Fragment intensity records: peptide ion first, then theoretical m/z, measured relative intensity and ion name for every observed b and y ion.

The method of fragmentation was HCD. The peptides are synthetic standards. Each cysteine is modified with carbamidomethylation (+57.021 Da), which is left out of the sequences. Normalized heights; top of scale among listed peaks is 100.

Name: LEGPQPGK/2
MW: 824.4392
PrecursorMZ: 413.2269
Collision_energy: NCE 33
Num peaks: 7
147.113 33 y1
204.134 19 y2
243.134 24 b2
301.187 100 y3
397.208 12 b4
583.320 65 y6
712.362 33 y7

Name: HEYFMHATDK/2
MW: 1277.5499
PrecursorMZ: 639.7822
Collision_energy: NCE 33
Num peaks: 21
147.113 21 y1
262.140 24 y2
267.109 100 b2
363.187 30 y3
423.174 27 b6 2+
430.172 16 b3
434.225 27 y4
458.692 14 b7 2+
509.216 8 b8 2+
566.729 26 b9 2+
571.283 26 y5
577.241 14 b4
702.324 17 y6
708.281 32 b5
845.340 14 b6
849.392 20 y7
916.377 10 b7
1012.456 67 y8
1017.425 3 b8
1132.452 6 b9
1141.498 42 y9

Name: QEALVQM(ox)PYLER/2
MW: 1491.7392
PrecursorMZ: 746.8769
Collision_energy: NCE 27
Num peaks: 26
175.119 13 y1
258.108 42 b2
304.162 14 y2
329.146 52 b3
412.702 1 y6 2+
417.246 10 y3
442.230 30 b4
476.731 10 y7 2+
526.266 9 y8 2+
541.298 13 b5
580.309 3 y4
582.808 4 y9 2+
618.326 4 y10 2+
669.357 5 b6
677.362 97 y5
682.848 1 y11 2+
816.392 6 b7
824.397 49 y6
952.456 100 y7
1051.524 61 y8
1076.508 1 b9
1164.608 21 y9
1189.592 1 b10
1235.645 30 y10
1318.635 1 b11
1364.688 2 y11

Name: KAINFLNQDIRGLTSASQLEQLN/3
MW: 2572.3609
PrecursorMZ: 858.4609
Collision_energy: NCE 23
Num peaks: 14
133.061 38 y1
246.145 52 y2
374.203 22 y3
657.370 10 b11 2+
742.423 32 b13 2+
792.946 21 b14 2+
831.421 10 y7
836.462 22 b15 2+
871.981 85 b16 2+
915.497 31 b17 2+
979.526 100 b18 2+
1036.068 76 b19 2+
1100.590 94 b20 2+
1164.619 71 b21 2+

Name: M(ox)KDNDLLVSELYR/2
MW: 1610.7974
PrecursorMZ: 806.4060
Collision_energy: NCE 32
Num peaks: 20
175.119 21 y1
276.138 28 b2
338.182 12 y2
391.165 18 b3
451.266 20 y3
505.208 7 b4
580.309 11 y4
620.234 15 b5
667.341 96 y5
732.888 19 y12 2+
733.319 5 b6
766.409 100 y6
846.403 11 b7
879.493 90 y7
945.471 9 b8
992.578 64 y8
1107.604 33 y9
1221.647 52 y10
1336.674 77 y11
1464.769 4 y12

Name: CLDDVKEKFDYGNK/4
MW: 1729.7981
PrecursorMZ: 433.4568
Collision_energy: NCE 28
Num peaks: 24
131.081 3 y2 2+
147.113 20 y1
261.156 8 y2
274.122 17 b2
318.177 15 y3
372.172 2 y6 2+
376.861 3 y9 3+
389.149 16 b3
409.884 100 y10 3+
417.529 2 b10 3+
448.226 7 y11 3+
481.241 32 y4
486.568 48 y12 3+
500.740 24 y8 2+
504.176 36 b4
524.263 21 y13 3+
564.788 54 y9 2+
596.267 14 y5
614.322 11 y10 2+
671.836 8 y11 2+
729.349 15 y12 2+
743.336 10 y6
871.431 3 y7
1000.473 3 y8

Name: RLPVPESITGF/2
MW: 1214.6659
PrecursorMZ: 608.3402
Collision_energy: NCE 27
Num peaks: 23
166.086 56 y1
223.108 64 y2
270.192 9 b2
282.187 2 b5 2+
324.155 54 y3
346.708 3 b6 2+
390.224 17 b7 2+
437.239 3 y4
446.766 7 b8 2+
466.314 100 b4
497.290 45 b9 2+
524.271 2 y5
525.801 5 b10 2+
563.366 1 b5
653.314 1 y6
692.409 17 b6
750.367 27 y7
779.441 31 b7
849.435 1 y8
892.525 59 b8
946.488 2 y9
993.573 33 b9
1050.594 16 b10

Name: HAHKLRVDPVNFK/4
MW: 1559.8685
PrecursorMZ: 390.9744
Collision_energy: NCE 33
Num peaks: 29
147.113 40 y1
173.585 9 b3 2+
209.103 46 b2
237.632 13 b4 2+
248.486 2 b6 3+
281.508 1 b7 3+
294.181 22 y2
302.676 1 y5 2+
319.851 100 b8 3+
346.162 5 b3
352.202 17 b9 3+
372.225 4 b6 2+
385.224 2 b10 3+
408.224 25 y3
421.759 4 b7 2+
423.239 1 b11 3+
451.598 1 y11 3+
474.257 1 b4
479.272 46 b8 2+
487.775 1 y8 2+
507.293 5 y4
527.799 20 b9 2+
544.317 5 y9 2+
577.333 4 b10 2+
604.345 14 y5
608.364 1 y10 2+
634.355 2 b11 2+
842.511 1 b7
957.538 2 b8